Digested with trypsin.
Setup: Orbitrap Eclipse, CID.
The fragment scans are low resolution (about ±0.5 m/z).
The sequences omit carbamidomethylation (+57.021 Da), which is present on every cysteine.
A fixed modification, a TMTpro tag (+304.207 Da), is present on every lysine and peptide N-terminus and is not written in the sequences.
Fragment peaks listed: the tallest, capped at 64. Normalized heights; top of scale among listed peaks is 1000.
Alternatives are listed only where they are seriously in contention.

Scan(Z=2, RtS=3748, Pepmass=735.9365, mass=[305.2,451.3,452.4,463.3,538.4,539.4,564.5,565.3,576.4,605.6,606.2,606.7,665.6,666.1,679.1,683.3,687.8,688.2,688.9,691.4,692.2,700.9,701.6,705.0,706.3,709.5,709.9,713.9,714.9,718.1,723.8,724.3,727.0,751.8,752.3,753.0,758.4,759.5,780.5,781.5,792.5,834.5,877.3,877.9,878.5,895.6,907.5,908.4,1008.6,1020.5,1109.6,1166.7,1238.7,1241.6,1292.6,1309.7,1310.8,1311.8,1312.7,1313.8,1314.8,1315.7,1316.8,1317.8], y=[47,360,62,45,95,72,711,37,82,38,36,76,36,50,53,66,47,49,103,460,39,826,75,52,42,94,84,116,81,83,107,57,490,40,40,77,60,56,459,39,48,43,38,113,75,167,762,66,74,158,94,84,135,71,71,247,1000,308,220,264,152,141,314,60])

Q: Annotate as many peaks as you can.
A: 451.3 [y1 +K]; 564.5 [y2 +L]; 780.5 [y4 +TD]; 895.6 [y5 +D]; 1008.6 [y6 +L]; 1109.6 [y7 +T]; 463.3 [b2 +GT]; 576.4 [b3 +L]; 691.4 [b4 +D]; 792.5 [b5 +T]; 907.5 [b6 +D]; 1020.5 [b7 +L]; 878.5 [y5-NH3]; 727.0 [prec-H2O 2+]; 452.4 [y1 iso1]; 565.3 [y2 iso1]; 692.2 [b4 iso1]; 781.5 [y4 iso1]; 908.4 [b6 iso1]

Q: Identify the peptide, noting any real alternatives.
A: GTLDTDLK
ID confidence: 99%

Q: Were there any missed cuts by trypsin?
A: No, none.

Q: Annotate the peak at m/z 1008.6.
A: At m/z 1008.6: y6, corresponding to the last 6 residues (LDTDLK), charge 1+.

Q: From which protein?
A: Heparin binding hemagglutinin HbhA (KY5_3754c, A0A291QAW6), residues 84 to 91.

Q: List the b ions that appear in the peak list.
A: b2, b3, b4, b5, b6 and b7.